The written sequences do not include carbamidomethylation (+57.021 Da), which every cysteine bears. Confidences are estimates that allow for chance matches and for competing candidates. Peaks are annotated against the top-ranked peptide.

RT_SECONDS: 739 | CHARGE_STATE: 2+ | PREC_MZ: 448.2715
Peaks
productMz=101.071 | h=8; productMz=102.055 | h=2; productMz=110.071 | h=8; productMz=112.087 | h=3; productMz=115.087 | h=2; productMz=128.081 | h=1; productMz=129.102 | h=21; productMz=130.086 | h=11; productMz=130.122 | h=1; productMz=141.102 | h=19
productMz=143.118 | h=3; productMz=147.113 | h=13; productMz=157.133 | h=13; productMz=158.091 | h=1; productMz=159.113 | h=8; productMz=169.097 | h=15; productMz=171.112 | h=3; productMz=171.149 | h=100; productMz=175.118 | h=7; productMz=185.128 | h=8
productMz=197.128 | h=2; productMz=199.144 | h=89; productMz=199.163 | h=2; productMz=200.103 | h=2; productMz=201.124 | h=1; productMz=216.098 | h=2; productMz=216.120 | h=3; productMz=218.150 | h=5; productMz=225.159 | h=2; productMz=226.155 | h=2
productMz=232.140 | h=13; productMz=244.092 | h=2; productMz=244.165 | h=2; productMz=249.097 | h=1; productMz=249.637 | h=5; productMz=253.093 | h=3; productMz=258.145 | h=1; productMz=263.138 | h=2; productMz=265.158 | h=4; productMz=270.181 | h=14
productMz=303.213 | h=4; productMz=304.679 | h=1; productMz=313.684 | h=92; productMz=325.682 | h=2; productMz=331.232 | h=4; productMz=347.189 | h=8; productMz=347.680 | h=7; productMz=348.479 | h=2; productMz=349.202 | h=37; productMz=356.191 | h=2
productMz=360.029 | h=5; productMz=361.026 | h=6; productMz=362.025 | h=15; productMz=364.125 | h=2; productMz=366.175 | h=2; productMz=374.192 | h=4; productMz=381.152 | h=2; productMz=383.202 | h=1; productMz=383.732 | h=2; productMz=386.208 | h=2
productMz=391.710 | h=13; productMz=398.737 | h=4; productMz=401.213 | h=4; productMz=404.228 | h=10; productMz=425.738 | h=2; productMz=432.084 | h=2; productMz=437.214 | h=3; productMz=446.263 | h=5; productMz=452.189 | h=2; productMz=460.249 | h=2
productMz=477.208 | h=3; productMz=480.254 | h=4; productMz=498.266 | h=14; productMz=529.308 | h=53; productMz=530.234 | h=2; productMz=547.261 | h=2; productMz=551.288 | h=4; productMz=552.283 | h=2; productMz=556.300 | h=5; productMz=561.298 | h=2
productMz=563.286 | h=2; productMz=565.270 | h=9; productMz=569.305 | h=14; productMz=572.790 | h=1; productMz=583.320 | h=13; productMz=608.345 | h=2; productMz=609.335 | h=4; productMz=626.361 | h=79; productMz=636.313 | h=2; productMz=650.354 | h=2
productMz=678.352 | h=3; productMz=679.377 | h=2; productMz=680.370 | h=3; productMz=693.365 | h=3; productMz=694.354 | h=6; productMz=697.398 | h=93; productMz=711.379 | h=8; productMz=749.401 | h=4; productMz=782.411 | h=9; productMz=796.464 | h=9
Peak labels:
147.113 → y1 +K
303.213 → y2 +R
529.308 → y4 +PE
265.158 → y4++
626.361 → y5 +P
313.684 → y5++
697.398 → y6 +A
349.202 → y6++
796.464 → y7 +V
398.737 → y7++
199.144 → b2 +VV
270.181 → b3 +A
129.102 → y1-H2O
130.086 → y1-NH3
608.345 → y5-H2O
609.335 → y5-NH3
304.679 → y5-H2O++
680.370 → y6-NH3
171.149 → a2
141.102 → internal AP-CO
143.118 → internal VA-CO
169.097 → internal AP
171.112 → internal VA
383.202 → internal PER
480.254 → internal PPER
102.055 → immonium E
112.087 → immonium R-NH3
Proposed sequence: VVAPPERK, high, 99%
Monoisotopic mass: 894.5287 Da
Explained intensity: 68%
Cleavages seen: 6 of 7

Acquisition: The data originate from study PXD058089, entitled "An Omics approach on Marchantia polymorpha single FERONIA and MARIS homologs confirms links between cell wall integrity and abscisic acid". Sample from Marchantia polymorpha. Sample conditions: run type: fraction series; material: thallus with rhizoids; pooled conditions: Tak-1, Tak-2, Mpfer-1, Mpmri-1; extract: strong cation exchange fractionation; fraction: SCX fraction 8. Proteolytic enzyme: trypsin. MS2 spectra: HCD, acquired on Q Exactive Plus.